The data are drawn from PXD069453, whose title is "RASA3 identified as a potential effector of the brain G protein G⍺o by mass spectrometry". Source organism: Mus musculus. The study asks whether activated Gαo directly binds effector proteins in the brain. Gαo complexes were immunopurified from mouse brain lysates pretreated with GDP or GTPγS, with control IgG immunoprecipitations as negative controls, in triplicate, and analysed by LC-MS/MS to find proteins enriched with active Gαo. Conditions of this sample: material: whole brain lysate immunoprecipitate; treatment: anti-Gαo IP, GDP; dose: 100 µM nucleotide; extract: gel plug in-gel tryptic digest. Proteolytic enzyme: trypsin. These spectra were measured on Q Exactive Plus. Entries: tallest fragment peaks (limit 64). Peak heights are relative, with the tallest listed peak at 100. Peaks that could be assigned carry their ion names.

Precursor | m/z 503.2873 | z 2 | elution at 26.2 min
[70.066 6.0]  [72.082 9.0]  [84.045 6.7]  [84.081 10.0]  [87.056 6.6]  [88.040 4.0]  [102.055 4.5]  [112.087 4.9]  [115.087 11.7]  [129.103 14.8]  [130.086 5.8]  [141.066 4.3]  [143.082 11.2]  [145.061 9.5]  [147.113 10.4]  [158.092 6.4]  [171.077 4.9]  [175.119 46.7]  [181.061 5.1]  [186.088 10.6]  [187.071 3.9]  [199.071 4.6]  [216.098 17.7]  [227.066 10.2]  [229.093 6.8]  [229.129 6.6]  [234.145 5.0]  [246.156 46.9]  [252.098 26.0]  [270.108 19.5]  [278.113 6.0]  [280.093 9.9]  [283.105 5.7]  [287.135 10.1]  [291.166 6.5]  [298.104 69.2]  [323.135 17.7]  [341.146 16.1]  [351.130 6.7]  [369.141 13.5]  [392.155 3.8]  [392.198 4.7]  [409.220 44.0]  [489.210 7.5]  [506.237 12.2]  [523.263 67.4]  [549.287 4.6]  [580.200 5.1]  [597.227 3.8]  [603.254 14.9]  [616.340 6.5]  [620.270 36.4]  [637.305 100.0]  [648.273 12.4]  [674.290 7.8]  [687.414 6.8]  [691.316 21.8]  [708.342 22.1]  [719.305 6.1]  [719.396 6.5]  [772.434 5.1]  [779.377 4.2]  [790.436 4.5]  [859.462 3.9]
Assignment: no confident match
Neutral mass: 1004.560 Da